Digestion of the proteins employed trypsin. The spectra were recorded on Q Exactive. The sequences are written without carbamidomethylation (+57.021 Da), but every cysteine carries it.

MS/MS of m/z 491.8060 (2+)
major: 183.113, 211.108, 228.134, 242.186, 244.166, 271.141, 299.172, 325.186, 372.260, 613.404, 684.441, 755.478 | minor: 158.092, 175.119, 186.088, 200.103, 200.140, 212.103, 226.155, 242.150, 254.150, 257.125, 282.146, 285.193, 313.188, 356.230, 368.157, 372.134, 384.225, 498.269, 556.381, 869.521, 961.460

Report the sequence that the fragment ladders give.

At charge 2+, a precursor m/z of 491.8060 gives a neutral mass of 981.597 Da.

y series, reading in from the C-terminus, initial value water plus a proton (19.018):
y2 244.166: +225.148 = maybe K + P; order not shown
y3 372.260: +128.094 = K
y5 556.381: +184.121 = maybe A + L/I; order not shown
y6 613.404: +57.023 = G
y7 684.441: +71.037 = A
y8 755.478: +71.037 = A
y9 869.521: +114.043 = N
From the last y ion to the whole peptide (MH+): 113.08 = L/I

b ladder from the N-terminus, baseline proton = 1.007:
b2 228.134: +227.127 = maybe A + R, or L/I + N, or Q + V; order not shown
b3 299.172: +71.038 = A
b 498.269: +199.097 = maybe A + Q; order not shown

The complement of y 556.381 lies 71.04 from b 498.269: A
The complement of y 372.260 lies 113.08 from b 498.269: L/I

Sequence with mass gaps: LNAAGALK[225.148]. Each L may be isoleucine.

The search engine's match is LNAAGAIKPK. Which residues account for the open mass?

- PK: calculated 225.148, observed 225.148
The peptide's calculated mass is 981.597 Da.

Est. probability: 99%
Peaks accounted for: 244.166 = y2; 372.260 = y3; 556.381 = y5; 613.404 = y6; 684.441 = y7; 755.478 = y8; 869.521 = y9; 228.134 = b2; 299.172 = b3; 498.269 = b6; 226.155 = y2-H2O; 211.108 = b2-NH3; 282.146 = b3-NH3; 200.140 = a2; 158.092 = internal-NA-CO; 186.088 = internal-NA; 200.103 = internal-AAG; 242.150 = internal-GAI; 242.186 = internal-IK; 257.125 = internal-NAA; 271.141 = internal-AAGA; 313.188 = internal-AGAI